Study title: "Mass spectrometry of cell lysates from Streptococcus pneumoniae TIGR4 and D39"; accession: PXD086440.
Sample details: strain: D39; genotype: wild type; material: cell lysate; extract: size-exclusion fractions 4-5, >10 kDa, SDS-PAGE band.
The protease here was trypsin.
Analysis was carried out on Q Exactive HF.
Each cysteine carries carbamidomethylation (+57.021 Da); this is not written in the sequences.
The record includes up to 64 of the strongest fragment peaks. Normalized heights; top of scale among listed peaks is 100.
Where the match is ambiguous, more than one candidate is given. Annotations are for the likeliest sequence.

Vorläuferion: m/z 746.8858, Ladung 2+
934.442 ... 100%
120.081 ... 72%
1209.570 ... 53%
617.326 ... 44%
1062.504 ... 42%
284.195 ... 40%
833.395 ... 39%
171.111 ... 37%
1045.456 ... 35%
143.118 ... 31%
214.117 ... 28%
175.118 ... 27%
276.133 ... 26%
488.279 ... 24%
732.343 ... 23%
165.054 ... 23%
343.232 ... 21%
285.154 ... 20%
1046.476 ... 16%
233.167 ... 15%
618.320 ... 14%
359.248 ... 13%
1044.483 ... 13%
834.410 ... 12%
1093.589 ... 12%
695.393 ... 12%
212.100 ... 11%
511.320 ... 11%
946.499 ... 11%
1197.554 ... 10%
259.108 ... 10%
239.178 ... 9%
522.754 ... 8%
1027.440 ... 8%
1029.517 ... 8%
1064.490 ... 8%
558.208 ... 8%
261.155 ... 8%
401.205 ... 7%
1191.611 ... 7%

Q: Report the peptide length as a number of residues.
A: Residues: 13.

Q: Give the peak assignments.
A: y(1)+ = 175.118, y(4)+ = 488.279, y(5)+ = 617.326, y(6)+ = 732.343, y(7)+ = 833.395, y(8)+ = 934.442, y(9)+ = 1062.504, y(10)+ = 1209.570, b(2)+ = 171.111, b(3)+ = 284.195, y(9)-H2O+ = 1044.483, y(9)-H2O++ = 522.754, a(2)+ = 143.118, int FQ = 276.133, F immonium = 120.081

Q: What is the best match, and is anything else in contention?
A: GLIFQTTDEEALR
Probability: 99%
Next best: nothing close

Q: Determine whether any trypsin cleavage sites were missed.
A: Zero missed sites.